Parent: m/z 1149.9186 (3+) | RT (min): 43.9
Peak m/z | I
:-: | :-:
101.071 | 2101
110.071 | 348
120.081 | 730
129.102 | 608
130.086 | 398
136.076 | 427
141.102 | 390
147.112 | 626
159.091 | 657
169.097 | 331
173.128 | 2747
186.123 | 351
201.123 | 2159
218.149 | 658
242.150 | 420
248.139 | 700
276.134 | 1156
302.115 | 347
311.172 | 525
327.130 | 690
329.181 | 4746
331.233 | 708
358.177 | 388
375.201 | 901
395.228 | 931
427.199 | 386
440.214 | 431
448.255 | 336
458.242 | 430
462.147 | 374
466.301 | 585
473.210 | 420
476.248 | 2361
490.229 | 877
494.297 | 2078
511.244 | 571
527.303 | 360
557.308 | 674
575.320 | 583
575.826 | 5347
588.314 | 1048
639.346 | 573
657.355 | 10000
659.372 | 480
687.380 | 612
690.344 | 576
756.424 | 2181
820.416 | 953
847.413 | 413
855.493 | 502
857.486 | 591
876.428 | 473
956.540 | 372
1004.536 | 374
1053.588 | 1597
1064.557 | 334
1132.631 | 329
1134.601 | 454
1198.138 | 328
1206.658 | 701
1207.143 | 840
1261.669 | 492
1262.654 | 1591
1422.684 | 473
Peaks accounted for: 657.355 y7+, 575.826 y12++, 329.181 y7++, 756.424 y8+, 201.123 y2-NH3+, 101.071 imm. Q, 494.297 int. PPTVV, 1053.588 y11+, 276.134 int. QF, 395.228 int. PPTV, 375.201 int. QFV, 490.229 int. QFVD, 120.081 imm. F, 331.233 y3+, 248.139 int. QF-CO, 327.130 int. PGGD, 218.149 y2+, 159.091 imm. W, 147.112 y1+, 129.102 y1-H2O+, 639.346 y7-H2O+, 311.172 int. VPGG, 855.493 y9+, 1261.669 y13-NH3+, 440.214 int. PGGDL, 136.076 imm. Y, 242.150 int. IQ, 130.086 y1-NH3+, 462.147 int. DWC[Carbamidomethyl], 956.540 y10+, 527.303 y11++, 302.115 int. DW, 1132.631 y12-H2O+
Peptide: [Carbamyl]-TIQFVDWC[Carbamidomethyl]PTGFKVGINYQPPTVVPGGDLAK (confidence 0.90)
Modified residues: carbamylation on the N-terminus and carbamidomethylation on C8
Molecular formula: C159H239N39O45S
Matched intensity: 68%
Cleavages seen: 9 of 30
Precursor neutral mass: 3446.734 Da
Order taken from the database: T1-Q19, P25-D28

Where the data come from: The analysed material came from Homo sapiens. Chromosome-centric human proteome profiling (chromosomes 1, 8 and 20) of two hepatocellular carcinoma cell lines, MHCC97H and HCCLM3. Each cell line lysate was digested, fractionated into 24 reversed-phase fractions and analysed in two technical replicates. Fragmentation method: HCD.